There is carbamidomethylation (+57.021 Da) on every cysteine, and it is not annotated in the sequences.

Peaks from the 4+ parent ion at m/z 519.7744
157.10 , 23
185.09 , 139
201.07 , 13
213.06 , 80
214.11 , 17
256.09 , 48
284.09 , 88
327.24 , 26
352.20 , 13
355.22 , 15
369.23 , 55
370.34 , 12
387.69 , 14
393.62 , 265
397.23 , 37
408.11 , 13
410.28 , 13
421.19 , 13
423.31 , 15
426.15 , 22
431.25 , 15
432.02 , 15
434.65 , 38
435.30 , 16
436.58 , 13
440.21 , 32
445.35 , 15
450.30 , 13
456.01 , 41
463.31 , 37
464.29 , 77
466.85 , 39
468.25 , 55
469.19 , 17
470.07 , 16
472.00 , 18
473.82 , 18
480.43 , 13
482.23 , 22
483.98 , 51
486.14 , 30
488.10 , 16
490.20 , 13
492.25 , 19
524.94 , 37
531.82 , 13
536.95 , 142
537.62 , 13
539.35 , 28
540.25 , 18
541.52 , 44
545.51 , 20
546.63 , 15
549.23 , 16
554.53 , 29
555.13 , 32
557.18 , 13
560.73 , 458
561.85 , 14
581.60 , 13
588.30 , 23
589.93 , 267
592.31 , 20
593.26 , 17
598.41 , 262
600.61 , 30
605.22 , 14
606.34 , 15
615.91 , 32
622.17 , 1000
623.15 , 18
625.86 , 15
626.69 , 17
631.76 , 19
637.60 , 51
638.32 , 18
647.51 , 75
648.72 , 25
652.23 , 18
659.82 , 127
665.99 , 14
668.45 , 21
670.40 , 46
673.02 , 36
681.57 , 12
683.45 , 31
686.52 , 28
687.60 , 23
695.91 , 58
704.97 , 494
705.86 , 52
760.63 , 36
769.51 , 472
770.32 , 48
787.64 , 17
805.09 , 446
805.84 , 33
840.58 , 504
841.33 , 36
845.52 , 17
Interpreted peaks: 622.17 y17^3 | 840.58 y15^2 | 704.97 y12^2 | 769.51 y13^2 | 560.73 y15^3 | 805.09 y14^2 | 589.93 y10^2 | 393.62 y10^3 | 598.41 y16^3 | 536.95 y14^3 | 185.09 a2 | 659.82 y18^3 | 284.09 b3 | 647.51 y11^2 | 468.25 b5 | 256.09 a3 | 397.23 b4 | 539.35 b6 | 482.23 y4 | 668.45 b7 | 469.19 b5 M+1
Best hit: VLALAAES(fo)DPNVRTEGHLR, highly likely, 90%
Molecular formula: C88H146N28O30 | Precursor mass error: -3.6 ppm | Explained intensity: 71% | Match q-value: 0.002 | Order taken from the database: P10-E15, G16-R19

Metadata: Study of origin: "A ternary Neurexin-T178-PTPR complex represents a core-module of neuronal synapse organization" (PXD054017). The study's record names Mus musculus and Rattus norvegicus. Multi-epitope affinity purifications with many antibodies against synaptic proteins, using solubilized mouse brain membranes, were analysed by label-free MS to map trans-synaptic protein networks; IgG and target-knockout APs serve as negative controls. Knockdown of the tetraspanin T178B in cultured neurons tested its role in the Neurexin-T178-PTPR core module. The sample: material: brain membrane fraction; treatment: affinity purification with anti-NRX1-3; method: Orbitrap Elite, CID top10. The protease used was trypsin. The fragments were produced by CID. Fragments were measured at unit resolution, so match them within 0.5 m/z.